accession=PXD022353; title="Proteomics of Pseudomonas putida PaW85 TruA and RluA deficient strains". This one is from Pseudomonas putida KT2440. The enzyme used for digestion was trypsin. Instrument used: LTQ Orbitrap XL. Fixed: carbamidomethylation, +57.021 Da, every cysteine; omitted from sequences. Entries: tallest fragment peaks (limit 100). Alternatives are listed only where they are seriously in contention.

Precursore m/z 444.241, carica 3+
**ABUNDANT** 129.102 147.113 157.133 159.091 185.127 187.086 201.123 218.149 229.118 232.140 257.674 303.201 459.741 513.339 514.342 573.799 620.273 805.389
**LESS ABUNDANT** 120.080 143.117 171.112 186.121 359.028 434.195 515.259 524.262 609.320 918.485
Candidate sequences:
#1 LAVEIGKWSDGR | tentative
#2 LAVELGKWSDGR | tentative
I/L variants: identical fragment masses.
Fragment annotation for the first candidate: int(AV-CO) at 143.117, a2 at 157.133, imm. W at 159.091, int(AV) at 171.112, b2 at 185.127, int(GK) at 186.121, int(VE-CO) at 201.123, int(VE) at 229.118, y2 at 232.140, y4 at 434.195, y8++ at 459.741, y9-H2O++ at 515.259, y9++ at 524.262, y10++ at 573.799, y11++ at 609.320, y5 at 620.273, y7 at 805.389, y8 at 918.485